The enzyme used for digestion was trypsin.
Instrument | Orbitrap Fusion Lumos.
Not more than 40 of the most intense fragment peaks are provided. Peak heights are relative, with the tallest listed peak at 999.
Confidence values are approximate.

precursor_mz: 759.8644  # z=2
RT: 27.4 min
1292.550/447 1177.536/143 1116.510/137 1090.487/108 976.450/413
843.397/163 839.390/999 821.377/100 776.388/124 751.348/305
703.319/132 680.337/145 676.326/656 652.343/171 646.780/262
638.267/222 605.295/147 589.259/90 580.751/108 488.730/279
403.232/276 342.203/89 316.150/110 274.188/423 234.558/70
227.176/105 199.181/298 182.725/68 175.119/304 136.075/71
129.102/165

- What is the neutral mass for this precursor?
  A neutral mass of 1517.714 Da follows from (m/z − 1.00728) × 2.

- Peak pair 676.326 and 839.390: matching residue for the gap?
  The difference is 163.064, which corresponds to tyrosine (Y), residue mass 163.063.

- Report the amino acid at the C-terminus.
  Arginine, symbol R.

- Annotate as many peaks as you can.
  175.119 is y(1); 274.188 is y(2); 403.232 is y(3); 605.295 is y(5); 676.326 is y(6); 839.390 is y(7); 976.450 is y(8); 488.730 is y(8)^2; 1090.487 is y(9); 1177.536 is y(10); 589.259 is y(10)^2; 1292.550 is y(11); 646.780 is y(11)^2; 703.319 is y(12)^2; 227.176 is b(2); 342.203 is b(3); 680.337 is b(6); 843.397 is b(7); 1116.510 is b(10); 821.377 is y(7)-18; 580.751 is y(10)-17^2; 638.267 is y(11)-17^2; 199.181 is a(2); 652.343 is a(6); 751.348 is parent-17^2; 316.150 is IDS internal; 136.075 is imm Y

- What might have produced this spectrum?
    LIDSNHYASDEVR: 99%

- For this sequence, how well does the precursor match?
  By calculation the m/z is 759.8628, which means an error of +2.1 ppm.

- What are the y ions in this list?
  y1, y2, y3, y5, y6, y7, y8, y9, y10, y11 and y12.